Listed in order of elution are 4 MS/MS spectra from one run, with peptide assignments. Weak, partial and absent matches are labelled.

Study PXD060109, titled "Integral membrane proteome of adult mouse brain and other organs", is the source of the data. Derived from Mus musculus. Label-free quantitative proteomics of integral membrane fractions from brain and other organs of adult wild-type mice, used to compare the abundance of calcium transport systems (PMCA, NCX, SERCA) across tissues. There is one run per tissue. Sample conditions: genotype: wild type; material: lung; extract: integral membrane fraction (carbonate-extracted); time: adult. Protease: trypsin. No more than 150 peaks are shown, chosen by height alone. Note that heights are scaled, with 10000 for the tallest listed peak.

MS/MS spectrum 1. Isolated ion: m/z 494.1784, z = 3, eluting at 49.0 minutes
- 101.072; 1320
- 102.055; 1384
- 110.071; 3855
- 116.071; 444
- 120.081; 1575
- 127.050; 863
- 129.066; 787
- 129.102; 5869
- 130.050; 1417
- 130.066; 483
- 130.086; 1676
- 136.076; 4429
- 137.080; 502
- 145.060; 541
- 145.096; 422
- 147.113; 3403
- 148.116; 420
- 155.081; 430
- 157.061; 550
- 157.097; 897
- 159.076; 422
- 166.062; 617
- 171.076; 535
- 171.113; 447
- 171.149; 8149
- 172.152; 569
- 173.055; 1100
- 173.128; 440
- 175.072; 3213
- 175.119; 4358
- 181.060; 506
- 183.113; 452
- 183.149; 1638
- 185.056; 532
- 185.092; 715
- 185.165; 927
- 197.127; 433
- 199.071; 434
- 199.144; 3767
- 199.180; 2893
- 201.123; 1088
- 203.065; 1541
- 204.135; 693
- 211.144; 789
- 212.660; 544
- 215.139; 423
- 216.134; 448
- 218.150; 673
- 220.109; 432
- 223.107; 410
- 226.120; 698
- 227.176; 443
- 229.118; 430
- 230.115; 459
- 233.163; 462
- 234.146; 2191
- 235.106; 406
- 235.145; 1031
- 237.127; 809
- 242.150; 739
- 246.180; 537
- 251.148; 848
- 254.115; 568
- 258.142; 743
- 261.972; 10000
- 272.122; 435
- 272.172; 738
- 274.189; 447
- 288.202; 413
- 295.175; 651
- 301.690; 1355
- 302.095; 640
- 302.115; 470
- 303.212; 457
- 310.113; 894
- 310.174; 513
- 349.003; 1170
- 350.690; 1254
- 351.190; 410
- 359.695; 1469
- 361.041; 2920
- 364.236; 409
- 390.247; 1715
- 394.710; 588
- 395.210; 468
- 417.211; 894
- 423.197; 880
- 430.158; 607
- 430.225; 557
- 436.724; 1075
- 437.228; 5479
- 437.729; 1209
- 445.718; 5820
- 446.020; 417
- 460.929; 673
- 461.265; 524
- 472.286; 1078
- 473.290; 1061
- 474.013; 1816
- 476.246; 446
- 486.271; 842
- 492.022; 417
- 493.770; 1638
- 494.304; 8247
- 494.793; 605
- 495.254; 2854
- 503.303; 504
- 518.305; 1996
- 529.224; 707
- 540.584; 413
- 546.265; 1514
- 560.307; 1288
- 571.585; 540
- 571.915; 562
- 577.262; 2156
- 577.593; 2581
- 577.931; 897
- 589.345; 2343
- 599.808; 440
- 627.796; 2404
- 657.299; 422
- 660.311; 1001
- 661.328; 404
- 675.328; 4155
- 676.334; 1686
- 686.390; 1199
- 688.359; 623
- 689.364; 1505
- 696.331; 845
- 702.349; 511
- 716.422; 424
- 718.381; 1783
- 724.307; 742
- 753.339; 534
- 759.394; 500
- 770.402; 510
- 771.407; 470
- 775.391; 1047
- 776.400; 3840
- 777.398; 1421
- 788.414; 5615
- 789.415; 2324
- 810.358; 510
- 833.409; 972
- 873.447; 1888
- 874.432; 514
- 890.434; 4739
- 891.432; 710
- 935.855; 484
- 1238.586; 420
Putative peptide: no confident match
Neutral mass: 1479.513 Da

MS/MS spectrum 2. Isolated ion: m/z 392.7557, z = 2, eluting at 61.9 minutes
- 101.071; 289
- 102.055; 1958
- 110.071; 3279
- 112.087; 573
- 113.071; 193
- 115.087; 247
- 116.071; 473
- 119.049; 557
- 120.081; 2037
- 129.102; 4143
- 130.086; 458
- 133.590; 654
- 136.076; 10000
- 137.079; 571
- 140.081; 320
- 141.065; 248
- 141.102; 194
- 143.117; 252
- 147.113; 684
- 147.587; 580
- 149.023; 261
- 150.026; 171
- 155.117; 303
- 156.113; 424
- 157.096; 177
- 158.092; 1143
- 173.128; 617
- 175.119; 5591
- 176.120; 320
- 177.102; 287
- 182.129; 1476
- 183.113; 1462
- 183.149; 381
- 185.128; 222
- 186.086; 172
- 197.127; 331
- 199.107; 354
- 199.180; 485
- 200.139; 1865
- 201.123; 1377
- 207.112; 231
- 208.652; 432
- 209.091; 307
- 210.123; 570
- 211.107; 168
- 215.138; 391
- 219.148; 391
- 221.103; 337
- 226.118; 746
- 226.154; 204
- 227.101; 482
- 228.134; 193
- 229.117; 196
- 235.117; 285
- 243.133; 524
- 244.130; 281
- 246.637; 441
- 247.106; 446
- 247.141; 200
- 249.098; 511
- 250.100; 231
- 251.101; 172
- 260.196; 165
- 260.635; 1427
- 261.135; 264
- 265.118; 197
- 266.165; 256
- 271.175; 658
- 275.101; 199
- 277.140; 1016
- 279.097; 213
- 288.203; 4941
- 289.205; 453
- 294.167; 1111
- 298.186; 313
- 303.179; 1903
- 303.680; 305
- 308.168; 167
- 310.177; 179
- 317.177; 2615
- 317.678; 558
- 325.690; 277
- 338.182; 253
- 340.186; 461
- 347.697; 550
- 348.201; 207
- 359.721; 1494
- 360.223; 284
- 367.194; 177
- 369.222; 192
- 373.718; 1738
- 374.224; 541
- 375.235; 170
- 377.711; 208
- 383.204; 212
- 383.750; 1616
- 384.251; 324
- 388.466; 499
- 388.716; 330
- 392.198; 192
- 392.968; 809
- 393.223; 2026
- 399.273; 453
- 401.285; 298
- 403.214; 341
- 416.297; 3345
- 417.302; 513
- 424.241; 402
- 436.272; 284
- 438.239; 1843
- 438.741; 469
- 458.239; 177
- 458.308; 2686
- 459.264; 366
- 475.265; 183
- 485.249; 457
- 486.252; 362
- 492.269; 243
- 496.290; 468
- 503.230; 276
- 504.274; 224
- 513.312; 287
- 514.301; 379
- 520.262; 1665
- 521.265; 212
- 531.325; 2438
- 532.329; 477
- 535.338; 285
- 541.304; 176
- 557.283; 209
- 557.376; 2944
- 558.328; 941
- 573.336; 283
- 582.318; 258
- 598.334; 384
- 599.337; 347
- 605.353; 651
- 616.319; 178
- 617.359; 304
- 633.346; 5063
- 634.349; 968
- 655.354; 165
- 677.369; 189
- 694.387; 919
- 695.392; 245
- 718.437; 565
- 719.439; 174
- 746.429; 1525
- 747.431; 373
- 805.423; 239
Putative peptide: QVVGLIR
P(correct): 80%
Neutral mass: 783.497 Da
Fragment matches: 175.119 is y1 +R, 288.203 is y2 +I, 401.285 is y3 +L, 458.308 is y4 +G, 557.376 is y5 +V, 228.134 is b2 +QV, 158.092 is y1-NH3, 271.175 is y2-NH3, 210.123 is b2-H2O, 211.107 is b2-NH3, 310.177 is b3-NH3, 367.194 is b4-NH3, 101.071 is a1, 200.139 is a2, 383.750 is prec-H2O²⁺, 112.087 is Imm-R-NH3, 176.120 is y1 isotope, 289.205 is y2 isotope, 384.251 is prec-H2O²⁺ isotope
Likely co-fragmented peptide: HRPELIEYDKLR (4+, m/z 392.97): 294.167 is b2, 416.297 is y3, 520.262 is b4, 531.325 is y4, 633.346 is b5, 694.387 is y5, 746.429 is b6

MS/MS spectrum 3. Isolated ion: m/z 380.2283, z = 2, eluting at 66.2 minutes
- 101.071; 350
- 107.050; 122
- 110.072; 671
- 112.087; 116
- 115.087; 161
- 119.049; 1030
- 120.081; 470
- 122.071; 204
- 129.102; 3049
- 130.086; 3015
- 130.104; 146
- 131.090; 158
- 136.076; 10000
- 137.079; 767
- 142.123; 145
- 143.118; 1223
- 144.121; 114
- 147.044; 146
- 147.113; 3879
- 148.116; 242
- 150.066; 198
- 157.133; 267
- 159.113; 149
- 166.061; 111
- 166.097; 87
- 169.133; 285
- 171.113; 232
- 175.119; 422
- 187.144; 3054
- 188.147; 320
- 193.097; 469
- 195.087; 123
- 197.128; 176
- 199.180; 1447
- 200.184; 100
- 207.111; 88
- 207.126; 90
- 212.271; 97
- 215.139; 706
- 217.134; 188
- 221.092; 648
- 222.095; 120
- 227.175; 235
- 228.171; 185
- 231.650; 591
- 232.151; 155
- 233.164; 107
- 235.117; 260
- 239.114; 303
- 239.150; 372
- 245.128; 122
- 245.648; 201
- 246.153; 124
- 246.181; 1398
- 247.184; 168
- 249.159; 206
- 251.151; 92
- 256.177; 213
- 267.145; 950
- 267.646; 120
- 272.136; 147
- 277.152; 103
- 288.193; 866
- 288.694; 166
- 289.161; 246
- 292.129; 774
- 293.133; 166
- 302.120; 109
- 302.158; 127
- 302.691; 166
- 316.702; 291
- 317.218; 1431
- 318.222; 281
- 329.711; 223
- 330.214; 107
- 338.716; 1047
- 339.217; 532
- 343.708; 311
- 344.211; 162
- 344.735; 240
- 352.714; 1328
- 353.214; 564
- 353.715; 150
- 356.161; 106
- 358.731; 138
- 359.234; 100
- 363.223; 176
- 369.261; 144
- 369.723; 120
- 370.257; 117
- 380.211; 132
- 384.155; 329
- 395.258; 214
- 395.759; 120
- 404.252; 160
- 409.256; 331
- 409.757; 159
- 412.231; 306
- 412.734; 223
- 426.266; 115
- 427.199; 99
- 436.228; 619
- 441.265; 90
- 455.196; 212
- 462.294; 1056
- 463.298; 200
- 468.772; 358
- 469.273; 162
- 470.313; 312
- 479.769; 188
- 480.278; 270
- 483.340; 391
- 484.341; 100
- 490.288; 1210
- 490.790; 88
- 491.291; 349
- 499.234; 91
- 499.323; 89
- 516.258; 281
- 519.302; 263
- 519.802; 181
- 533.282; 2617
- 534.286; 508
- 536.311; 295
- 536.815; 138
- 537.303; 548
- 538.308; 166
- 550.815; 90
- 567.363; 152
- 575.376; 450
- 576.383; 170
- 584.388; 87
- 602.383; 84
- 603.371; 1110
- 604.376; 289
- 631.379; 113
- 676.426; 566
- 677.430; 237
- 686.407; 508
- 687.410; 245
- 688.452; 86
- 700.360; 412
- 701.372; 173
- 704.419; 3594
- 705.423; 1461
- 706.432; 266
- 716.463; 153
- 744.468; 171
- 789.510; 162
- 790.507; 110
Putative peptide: no confident match
Neutral mass: 758.442 Da

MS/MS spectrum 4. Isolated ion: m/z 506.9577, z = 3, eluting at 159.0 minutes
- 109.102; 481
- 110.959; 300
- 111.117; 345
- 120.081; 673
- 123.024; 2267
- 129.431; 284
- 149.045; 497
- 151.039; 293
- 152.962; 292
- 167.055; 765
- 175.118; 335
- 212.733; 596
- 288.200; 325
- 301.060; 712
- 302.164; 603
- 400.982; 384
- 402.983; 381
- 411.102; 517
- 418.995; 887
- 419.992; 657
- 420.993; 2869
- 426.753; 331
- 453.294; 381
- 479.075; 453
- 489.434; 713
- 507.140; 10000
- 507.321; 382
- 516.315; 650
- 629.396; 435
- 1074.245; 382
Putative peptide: no reliable match
Neutral mass: 1517.851 Da